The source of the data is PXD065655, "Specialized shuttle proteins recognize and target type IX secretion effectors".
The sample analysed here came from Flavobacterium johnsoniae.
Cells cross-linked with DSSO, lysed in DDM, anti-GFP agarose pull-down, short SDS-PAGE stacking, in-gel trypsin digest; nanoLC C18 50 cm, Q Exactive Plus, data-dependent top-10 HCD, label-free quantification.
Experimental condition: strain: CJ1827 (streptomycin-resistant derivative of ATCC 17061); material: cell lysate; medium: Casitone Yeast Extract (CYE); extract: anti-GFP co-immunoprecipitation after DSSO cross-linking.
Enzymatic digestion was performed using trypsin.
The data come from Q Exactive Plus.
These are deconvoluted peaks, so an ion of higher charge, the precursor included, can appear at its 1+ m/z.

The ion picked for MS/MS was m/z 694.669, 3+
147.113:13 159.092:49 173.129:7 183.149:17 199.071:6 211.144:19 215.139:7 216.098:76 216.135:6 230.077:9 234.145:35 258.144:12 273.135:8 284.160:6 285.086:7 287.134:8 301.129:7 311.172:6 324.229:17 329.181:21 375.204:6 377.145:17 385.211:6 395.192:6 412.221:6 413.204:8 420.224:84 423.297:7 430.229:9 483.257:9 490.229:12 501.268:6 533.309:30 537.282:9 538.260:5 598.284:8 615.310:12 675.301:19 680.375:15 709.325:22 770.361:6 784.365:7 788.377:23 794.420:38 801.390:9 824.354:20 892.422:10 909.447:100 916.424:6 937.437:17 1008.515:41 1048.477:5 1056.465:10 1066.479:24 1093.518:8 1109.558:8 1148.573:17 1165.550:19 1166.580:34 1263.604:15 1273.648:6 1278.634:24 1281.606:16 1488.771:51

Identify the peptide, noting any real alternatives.
TNLTANWDGTVDNFIWSK
Confidence in the match: high, 99%
Runners-up: none close

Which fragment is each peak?
147.11 y1 +K, 234.15 y2 +S, 420.22 y3 +W, 533.31 y4 +I, 680.38 y5 +F, 794.42 y6 +N, 909.45 y7 +D, 1008.52 y8 +V, 1109.56 y9 +T, 1166.58 y10 +G, 1281.61 y11 +D, 216.10 b2 +TN, 329.18 b3 +L, 430.23 b4 +T, 501.27 b5 +A, 615.31 b6 +N, 801.39 b7 +W, 916.42 b8 +D, 216.14 y2-H2O, 892.42 y7-NH3, 1148.57 y10-H2O, 1263.60 y11-H2O, 199.07 b2-NH3, 311.17 b3-H2O, 412.22 b4-H2O, 413.20 b4-NH3, 483.26 b5-H2O, 598.28 b6-NH3, 784.37 b7-NH3, 215.14 internal LT, 230.08 internal DN, 258.14 internal GTV, 273.14 internal NW-CO, 287.13 internal TAN, 301.13 internal NW, 375.20 internal NFI, 377.15 internal DNF, 490.23 internal DNFI, 159.09 imm(W)

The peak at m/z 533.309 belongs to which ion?
mz=533.309; ion=y4; description=the last 4 residues (IWSK), charge 1+

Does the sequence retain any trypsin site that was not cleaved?
It has none.

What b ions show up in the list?
b2, b3, b4, b5, b6, b7 and b8.